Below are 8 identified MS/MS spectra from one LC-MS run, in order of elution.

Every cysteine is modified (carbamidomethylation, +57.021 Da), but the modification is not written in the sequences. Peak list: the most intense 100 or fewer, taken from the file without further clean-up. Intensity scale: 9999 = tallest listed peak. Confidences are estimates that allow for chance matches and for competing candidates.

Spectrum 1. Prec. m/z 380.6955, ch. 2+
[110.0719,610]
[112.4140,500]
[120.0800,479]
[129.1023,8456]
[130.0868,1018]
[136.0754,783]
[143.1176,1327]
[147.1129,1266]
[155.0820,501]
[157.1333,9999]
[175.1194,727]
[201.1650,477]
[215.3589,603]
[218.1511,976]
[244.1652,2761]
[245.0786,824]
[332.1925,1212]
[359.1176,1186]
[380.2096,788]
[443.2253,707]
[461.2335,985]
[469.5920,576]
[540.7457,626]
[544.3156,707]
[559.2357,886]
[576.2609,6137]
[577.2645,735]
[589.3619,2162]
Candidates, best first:
1. ALDENAK | high, 99%
Peak labels: 147.1129 y1, 218.1511 y2, 332.1925 y3, 461.2335 y4, 576.2609 y5, 129.1023 y1-H2O, 130.0868 y1-NH3, 443.2253 y4-H2O, 559.2357 y5-NH3, 157.1333 a2, 245.0786 internal DE, 359.1176 internal DEN, 577.2645 y5 iso1

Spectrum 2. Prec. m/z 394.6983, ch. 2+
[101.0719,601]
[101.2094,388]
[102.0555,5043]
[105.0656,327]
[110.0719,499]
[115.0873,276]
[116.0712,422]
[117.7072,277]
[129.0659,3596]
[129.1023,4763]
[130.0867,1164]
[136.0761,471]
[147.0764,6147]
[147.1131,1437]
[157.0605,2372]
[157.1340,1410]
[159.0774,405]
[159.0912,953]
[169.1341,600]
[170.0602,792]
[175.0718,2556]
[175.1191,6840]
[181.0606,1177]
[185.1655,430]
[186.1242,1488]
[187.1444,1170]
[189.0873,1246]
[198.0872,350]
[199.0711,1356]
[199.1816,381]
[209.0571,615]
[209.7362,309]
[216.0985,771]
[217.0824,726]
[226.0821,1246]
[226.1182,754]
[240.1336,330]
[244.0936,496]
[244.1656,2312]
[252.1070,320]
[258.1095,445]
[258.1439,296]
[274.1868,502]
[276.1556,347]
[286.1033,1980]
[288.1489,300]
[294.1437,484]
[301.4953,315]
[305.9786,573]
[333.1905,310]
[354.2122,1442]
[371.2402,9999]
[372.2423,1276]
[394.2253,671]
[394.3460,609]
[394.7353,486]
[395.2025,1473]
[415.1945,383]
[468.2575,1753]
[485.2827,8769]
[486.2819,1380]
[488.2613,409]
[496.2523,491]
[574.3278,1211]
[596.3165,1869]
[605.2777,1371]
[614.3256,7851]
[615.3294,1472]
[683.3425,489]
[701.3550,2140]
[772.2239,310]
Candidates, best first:
1. SSENPVR | high, 99%
Peak labels: 175.1191 y1, 274.1868 y2, 371.2402 y3, 485.2827 y4, 614.3256 y5, 701.3550 y6, 175.0718 b2, 354.2122 y3-NH3, 468.2575 y4-NH3, 596.3165 y5-H2O, 683.3425 y6-H2O, 157.0605 b2-H2O, 286.1033 b3-H2O, 147.0764 a2, 189.0873 internal SE-CO, 199.0711 internal SE-H2O, 216.0985 internal EN-CO, 217.0824 internal SE, 226.0821 internal EN-H2O, 244.0936 internal EN, 102.0555 immonium E, 372.2423 y3 iso1, 486.2819 y4 iso1, 615.3294 y5 iso1

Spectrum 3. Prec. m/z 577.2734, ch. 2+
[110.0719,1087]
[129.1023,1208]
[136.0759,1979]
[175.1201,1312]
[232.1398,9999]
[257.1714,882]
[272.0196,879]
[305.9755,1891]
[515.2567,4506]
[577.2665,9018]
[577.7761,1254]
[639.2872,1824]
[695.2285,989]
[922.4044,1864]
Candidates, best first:
1. YFGRDPADGR | fairly high, 90%
Peak labels: 175.1201 y1, 232.1398 y2, 515.2567 y5, 639.2872 b5, 922.4044 b8, 136.0759 immonium Y

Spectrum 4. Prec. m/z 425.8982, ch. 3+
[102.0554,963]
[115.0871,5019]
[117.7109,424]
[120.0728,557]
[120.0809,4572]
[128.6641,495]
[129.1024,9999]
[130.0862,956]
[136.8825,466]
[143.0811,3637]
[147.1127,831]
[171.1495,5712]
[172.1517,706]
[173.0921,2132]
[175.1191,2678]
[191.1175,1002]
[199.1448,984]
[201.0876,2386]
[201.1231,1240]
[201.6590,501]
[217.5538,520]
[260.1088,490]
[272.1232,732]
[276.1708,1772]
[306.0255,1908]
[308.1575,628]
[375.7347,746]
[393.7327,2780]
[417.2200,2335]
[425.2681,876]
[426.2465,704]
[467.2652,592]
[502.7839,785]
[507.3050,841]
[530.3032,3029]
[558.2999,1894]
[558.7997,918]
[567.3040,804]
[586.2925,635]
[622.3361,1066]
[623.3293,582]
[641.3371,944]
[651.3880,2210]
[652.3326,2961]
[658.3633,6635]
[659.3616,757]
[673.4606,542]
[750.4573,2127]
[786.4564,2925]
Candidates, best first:
1. AAEAFKQLNQR | high, 99%
Peak labels: 175.1191 y1, 417.2200 y3, 530.3032 y4, 658.3633 y5, 786.4564 y6, 393.7327 y6++, 467.2652 y7++, 502.7839 y8++, 567.3040 y9++, 143.0811 b2, 272.1232 b3, 641.3371 y5-NH3, 558.2999 y9-H2O++, 115.0871 a2, 173.0921 internal AE-CO, 201.0876 internal AE, 276.1708 internal FK, 102.0554 immonium E, 120.0809 immonium F, 558.7997 y9-H2O++ iso1, 659.3616 y5 iso1

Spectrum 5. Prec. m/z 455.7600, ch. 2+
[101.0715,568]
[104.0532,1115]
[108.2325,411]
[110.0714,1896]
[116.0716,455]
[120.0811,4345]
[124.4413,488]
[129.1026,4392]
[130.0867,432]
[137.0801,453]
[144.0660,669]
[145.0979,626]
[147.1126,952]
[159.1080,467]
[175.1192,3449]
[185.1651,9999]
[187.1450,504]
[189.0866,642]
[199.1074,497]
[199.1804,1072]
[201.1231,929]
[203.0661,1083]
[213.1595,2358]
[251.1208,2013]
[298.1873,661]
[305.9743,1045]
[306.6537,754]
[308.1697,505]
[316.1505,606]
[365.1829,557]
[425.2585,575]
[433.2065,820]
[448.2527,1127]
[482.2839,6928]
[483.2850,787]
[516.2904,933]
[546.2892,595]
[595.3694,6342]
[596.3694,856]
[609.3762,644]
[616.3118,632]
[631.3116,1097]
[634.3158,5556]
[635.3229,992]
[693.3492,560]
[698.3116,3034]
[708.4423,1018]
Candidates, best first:
1. SDILGHLR | high, 99%
Peak labels: 175.1192 y1, 425.2585 y3, 482.2839 y4, 595.3694 y5, 298.1873 y5++, 203.0661 b2, 316.1505 b3, 308.1697 internal LGH, 110.0714 immonium H, 483.2850 y4 iso1, 596.3694 y5 iso1

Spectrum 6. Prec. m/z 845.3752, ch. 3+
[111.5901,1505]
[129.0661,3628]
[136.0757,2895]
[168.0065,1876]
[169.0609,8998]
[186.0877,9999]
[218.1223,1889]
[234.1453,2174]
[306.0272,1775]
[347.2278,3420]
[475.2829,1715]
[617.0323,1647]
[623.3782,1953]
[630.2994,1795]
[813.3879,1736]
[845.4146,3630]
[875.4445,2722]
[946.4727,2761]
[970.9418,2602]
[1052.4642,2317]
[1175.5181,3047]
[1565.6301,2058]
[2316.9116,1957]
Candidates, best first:
1. GQSGTYGCRVEDYDAADDVQLSK | fairly high, 90%
Peak labels: 234.1453 y2, 347.2278 y3, 475.2829 y4, 875.4445 y8, 946.4727 y9, 970.9418 y17++, 1052.4642 y18++, 186.0877 b2, 169.0609 b2-NH3, 136.0757 immonium Y

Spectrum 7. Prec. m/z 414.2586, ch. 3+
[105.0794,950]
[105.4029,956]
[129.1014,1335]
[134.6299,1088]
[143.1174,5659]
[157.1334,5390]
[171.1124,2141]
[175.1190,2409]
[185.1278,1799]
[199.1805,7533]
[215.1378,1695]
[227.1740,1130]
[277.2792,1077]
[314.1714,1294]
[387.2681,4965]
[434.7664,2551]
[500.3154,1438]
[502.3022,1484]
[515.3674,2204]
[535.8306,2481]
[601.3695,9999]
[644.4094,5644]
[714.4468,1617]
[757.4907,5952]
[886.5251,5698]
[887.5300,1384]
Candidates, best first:
1. VAALEIEKLVR | high, 99%
Peak labels: 175.1190 y1, 387.2681 y3, 515.3674 y4, 644.4094 y5, 757.4907 y6, 886.5251 y7, 500.3154 y8++, 535.8306 y9++, 171.1124 b2, 434.7664 y7-H2O++, 143.1174 a2, 157.1334 internal AL-CO, 185.1278 internal AL, 314.1714 internal ALE, 887.5300 y7 iso1

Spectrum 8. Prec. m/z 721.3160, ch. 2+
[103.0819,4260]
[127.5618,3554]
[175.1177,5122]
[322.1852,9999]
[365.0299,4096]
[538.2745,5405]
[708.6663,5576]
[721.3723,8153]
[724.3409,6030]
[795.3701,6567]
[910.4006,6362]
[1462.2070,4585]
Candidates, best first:
1. SSDELDAWTDFR | fairly high, 90%
Peak labels: 175.1177 y1, 322.1852 y2, 724.3409 y5, 795.3701 y6, 910.4006 y7

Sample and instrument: The sample comes from Homo sapiens. Recorded for this sample: run type: fraction series; material: kidney cortex biopsy, pooled; fraction: gel slice 09. Protein cleavage by trypsin. The mass spectrometer was Q Exactive HF.